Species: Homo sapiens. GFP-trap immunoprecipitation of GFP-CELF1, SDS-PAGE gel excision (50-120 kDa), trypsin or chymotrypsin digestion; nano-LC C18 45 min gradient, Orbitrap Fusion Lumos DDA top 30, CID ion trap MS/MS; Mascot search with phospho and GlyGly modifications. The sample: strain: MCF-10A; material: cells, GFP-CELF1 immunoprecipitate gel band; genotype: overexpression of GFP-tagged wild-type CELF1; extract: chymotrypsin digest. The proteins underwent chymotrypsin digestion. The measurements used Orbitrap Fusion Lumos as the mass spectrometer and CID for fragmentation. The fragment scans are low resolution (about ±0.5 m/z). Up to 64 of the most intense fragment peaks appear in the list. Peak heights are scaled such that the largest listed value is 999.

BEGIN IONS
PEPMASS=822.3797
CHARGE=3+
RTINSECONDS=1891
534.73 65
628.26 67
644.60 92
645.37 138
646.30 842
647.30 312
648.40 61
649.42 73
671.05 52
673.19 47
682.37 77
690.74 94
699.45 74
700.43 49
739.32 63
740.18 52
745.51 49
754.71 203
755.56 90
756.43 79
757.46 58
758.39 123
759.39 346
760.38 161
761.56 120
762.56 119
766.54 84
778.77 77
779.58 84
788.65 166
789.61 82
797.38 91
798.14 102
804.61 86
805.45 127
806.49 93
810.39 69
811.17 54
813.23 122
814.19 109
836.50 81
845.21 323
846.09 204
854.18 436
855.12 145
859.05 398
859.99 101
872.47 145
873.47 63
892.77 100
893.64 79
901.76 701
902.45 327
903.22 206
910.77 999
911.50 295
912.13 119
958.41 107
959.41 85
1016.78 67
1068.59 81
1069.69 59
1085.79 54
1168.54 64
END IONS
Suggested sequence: ADHYQQNTPIGDGPVLLPDN[Deamidated]HY [0.80]
Peaks accounted for: 646.30 y5, 759.39 y6, 872.47 y7, 1068.59 y9, 649.42 y12^2+, 958.41 b8, 1168.54 b10, 671.05 b12^2+, 699.45 b13^2+, 797.38 b15^2+, 854.18 b16^2+, 910.77 b17^2+, 1016.78 b19^2+, 628.26 y5-H2O, 788.65 b15-H2O^2+, 845.21 b16-H2O^2+, 901.76 b17-H2O^2+, 647.30 y5 iso1, 760.38 y6 iso1, 873.47 y7 iso1, 1069.69 y9 iso1